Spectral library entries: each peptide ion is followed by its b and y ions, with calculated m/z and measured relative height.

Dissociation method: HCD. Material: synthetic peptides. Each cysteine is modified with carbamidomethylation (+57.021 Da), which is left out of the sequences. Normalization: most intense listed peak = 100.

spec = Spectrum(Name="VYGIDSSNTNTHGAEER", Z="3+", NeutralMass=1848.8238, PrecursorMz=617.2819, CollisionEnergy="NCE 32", ms2={175.119: (13, "y1"), 263.139: (35, "b2"), 304.162: (25, "y2"), 320.160: (38, "b3"), 349.664: (2, "y6++"), 433.204: (6, "y3"), 457.210: (3, "y8++"), 504.241: (8, "y4"), 507.734: (8, "y9++"), 561.263: (47, "y5"), 564.755: (13, "y10++"), 608.271: (22, "y11++"), 651.787: (52, "y12++"), 698.322: (33, "y6"), 709.301: (87, "y13++"), 765.843: (16, "y14++"), 794.353: (100, "y15++"), 799.369: (22, "y7"), 875.885: (21, "y16++"), 913.412: (21, "y8"), 1014.460: (18, "y9"), 1128.503: (13, "y10"), 1215.535: (11, "y11"), 1302.567: (7, "y12"), 1417.594: (8, "y13")})

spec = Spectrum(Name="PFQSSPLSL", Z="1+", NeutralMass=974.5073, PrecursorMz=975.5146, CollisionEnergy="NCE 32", ms2={219.134: (7, "y2"), 245.128: (43, "b2"), 332.218: (4, "y3"), 373.187: (100, "b3"), 429.271: (59, "y4"), 460.219: (25, "b4"), 516.303: (14, "y5"), 547.251: (27, "b5"), 603.335: (1, "y6"), 644.304: (8, "b6"), 731.393: (3, "y7"), 757.388: (8, "b7"), 844.420: (6, "b8"), 878.462: (1, "y8")})

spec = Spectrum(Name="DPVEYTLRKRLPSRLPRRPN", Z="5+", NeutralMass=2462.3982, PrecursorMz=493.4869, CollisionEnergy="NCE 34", ms2={133.061: (69, "y1"), 213.087: (100, "b2"), 230.114: (12, "y2"), 312.155: (25, "b3"), 386.215: (6, "y3"), 497.311: (19, "y12+++"), 498.297: (31, "y8++"), 546.823: (19, "y9++"), 603.365: (19, "y10++"), 675.076: (25, "y16+++"), 718.091: (12, "y17+++")})

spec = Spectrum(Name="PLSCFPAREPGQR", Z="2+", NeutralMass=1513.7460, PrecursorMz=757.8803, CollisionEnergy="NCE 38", ms2={175.119: (65, "y1"), 211.144: (37, "b2"), 298.176: (22, "b3"), 455.746: (11, "y8++"), 457.252: (100, "y4"), 458.207: (7, "b4"), 529.281: (6, "y9++"), 578.284: (3, "b10++"), 586.294: (11, "y5"), 605.275: (5, "b5"), 609.296: (4, "y10++"), 652.812: (12, "y11++"), 709.354: (5, "y12++"), 910.485: (8, "y8"), 929.466: (17, "b8"), 1058.509: (30, "b9"), 1304.616: (4, "y11"), 1340.642: (10, "b12")})

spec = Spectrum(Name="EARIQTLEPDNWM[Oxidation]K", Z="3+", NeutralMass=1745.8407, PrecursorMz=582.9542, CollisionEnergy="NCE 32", ms2={147.113: (9, "y1"), 294.148: (13, "y2"), 299.669: (2, "b5++"), 350.193: (8, "b6++"), 357.188: (5, "b3"), 403.679: (55, "y6++"), 470.272: (4, "b4"), 480.228: (10, "y3"), 594.270: (14, "y4"), 598.331: (22, "b5"), 699.378: (73, "b6"), 709.297: (16, "y5"), 806.350: (100, "y6"), 812.462: (40, "b7"), 935.393: (18, "y7"), 941.505: (41, "b8"), 1048.477: (2, "y8")})

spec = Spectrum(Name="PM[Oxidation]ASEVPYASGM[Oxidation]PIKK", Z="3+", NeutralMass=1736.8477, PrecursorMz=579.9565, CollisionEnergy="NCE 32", ms2={147.113: (6, "y1"), 245.095: (20, "b2"), 275.208: (8, "y2"), 316.133: (17, "b3"), 345.204: (2, "y6++"), 388.720: (8, "y7++"), 403.165: (8, "b4"), 424.239: (8, "y8++"), 485.345: (18, "y4"), 505.771: (2, "y9++"), 532.207: (43, "b5"), 554.297: (38, "y10++"), 603.831: (2, "y11++"), 631.276: (100, "b6"), 632.380: (2, "y5"), 689.401: (11, "y6"), 728.328: (2, "b7"), 747.387: (2, "y14++"), 776.433: (30, "y7"), 847.471: (36, "y8"), 891.392: (6, "b8"), 1010.534: (14, "y9"), 1107.587: (10, "y10")})

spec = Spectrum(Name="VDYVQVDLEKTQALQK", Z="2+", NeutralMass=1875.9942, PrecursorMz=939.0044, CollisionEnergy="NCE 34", ms2={147.113: (12, "y1"), 215.103: (23, "b2"), 275.171: (10, "y2"), 378.166: (100, "b3"), 388.255: (9, "y3"), 459.293: (17, "y4"), 477.234: (23, "b4"), 587.351: (11, "y5"), 605.293: (12, "b5"), 688.399: (25, "y6"), 700.891: (8, "y12++"), 704.361: (6, "b6"), 816.494: (21, "y7"), 945.536: (17, "y8"), 1058.620: (20, "y9"), 1173.647: (40, "y10"), 1272.716: (34, "y11"), 1400.774: (13, "y12"), 1499.843: (8, "y13")})